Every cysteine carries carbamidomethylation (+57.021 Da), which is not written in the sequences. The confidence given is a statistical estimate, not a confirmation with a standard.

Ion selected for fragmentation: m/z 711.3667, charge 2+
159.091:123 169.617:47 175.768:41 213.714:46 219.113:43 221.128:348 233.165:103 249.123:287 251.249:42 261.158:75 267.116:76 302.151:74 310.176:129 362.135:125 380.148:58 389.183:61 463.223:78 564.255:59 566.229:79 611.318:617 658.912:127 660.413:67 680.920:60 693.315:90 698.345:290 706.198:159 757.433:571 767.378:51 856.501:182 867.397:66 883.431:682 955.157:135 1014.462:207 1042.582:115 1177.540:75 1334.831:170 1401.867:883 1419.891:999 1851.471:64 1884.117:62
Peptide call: DTYWVPISWVR [0.90]
Precursor error: +3.5 ppm
Backbone bonds with an ion: 3 of 10
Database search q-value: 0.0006
Protein: MAGUK p55 subfamily member 3 (Mpp3, O88954)
Observed mass: 1420.719 Da
Explained peaks: 757.433: y6 | 856.501: y7 | 362.135: b3-H2O | 159.091: imm W | 1042.582: y8 | 566.229: b4 | 380.148: b3
Likely co-fragmented peptide: TFIFSDLEYMGQSPGFYK [z=3] - 249.123: b2 | 310.176: y2 | 611.318: y5 | 698.345: y6 | 883.431: y8 | 1177.540: y10

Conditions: organism=Rattus norvegicus. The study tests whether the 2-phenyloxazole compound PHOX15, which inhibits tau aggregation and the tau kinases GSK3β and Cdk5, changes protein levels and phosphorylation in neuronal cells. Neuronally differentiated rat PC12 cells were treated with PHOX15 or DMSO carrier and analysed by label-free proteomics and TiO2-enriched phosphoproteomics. Digestion: trypsin. Measured on Q Exactive.